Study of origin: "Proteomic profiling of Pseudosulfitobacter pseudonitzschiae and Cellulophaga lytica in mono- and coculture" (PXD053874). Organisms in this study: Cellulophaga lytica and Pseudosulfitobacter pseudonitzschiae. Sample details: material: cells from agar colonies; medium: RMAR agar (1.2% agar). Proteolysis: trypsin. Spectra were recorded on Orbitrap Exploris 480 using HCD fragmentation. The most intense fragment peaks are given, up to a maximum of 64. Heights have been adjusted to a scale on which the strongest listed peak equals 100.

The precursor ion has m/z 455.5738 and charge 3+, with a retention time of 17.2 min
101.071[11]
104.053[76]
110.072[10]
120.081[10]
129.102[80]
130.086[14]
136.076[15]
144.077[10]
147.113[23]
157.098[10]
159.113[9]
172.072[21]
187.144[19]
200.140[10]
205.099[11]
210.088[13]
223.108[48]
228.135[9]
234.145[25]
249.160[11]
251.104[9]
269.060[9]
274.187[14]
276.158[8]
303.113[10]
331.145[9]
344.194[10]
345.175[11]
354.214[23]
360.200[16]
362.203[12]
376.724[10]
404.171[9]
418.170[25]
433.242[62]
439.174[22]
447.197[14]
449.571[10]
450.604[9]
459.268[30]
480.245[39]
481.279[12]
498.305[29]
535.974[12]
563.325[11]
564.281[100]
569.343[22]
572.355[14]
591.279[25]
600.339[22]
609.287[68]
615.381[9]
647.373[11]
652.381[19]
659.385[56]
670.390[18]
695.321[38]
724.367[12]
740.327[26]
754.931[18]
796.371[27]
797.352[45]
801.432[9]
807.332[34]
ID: AKINAATMMAQSK
ID confidence: almost certain, 99%
Modifications: none | Chemical formula: C56H101N17O18S2 | Precursor error: +3.2 ppm | From protein: L-glutamate gamma-semialdehyde dehydrogenase (Celly_0635, F0RB68) | Taxon: Cellulophaga lytica | Residues the ladder does not order: A1-K2, I3-A5
Fragment assignments:
mz,ion
147.113,y1+
234.145,y2+
362.203,y3+
433.242,y4+
564.281,y5+
695.321,y6+
796.371,y7+
200.140,b2+
498.305,b5+
569.343,b6+
670.390,b7+
801.432,b8+
129.102,y1-H2O+
130.086,y1-NH3+
344.194,y3-H2O+
345.175,y3-NH3+
481.279,b5-NH3+
652.381,b7-H2O+
449.571,precursor-H2O+++
331.145,int MAQ
101.071,imm(Q)
104.053,imm(M)
Probably co-isolated: NGMEGFEK (2+), giving b2+ 172.072, y2+ 276.158, b3+ 303.113, y4+ 480.245, y5+ 609.287, y6+ 740.327, y7+ 797.352